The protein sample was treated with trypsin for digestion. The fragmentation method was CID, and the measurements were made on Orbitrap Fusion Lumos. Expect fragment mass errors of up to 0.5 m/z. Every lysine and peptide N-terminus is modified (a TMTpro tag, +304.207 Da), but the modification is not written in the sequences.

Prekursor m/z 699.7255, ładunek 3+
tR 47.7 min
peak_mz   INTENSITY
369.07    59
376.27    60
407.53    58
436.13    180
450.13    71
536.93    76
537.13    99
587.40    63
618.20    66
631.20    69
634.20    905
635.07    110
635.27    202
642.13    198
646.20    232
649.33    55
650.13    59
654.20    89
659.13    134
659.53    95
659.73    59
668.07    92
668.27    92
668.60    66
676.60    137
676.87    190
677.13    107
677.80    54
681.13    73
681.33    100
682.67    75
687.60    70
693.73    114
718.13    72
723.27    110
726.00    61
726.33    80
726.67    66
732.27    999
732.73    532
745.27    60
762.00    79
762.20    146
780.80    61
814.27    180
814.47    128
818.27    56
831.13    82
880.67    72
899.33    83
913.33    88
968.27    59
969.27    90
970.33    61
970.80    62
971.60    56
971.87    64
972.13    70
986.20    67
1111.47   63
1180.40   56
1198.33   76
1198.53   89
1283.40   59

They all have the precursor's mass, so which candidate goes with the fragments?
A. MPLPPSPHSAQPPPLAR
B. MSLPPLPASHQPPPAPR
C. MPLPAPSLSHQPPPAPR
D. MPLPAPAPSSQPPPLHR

It is C, MPLPAPSLSHQPPPAPR.

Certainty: 99%
Identified fragments: 537.13 is y5, 634.20 is y6, 762.20 is y7, 899.33 is y8, 450.13 is y8^2, 1283.40 is y12, 642.13 is y12^2, 726.33 is y14^2, 831.13 is y16^2, 436.13 is b1, 646.20 is b3, 814.27 is b5, 1111.47 is b8, 1198.53 is b9, 668.07 is b10^2, 732.27 is b11^2, 780.80 is b12^2, 913.33 is b15^2, 745.27 is y7-17, 659.13 is b10-18^2, 723.27 is b11-18^2, 618.20 is a3, 693.73 is prec-18^3, 635.07 is y6 isotope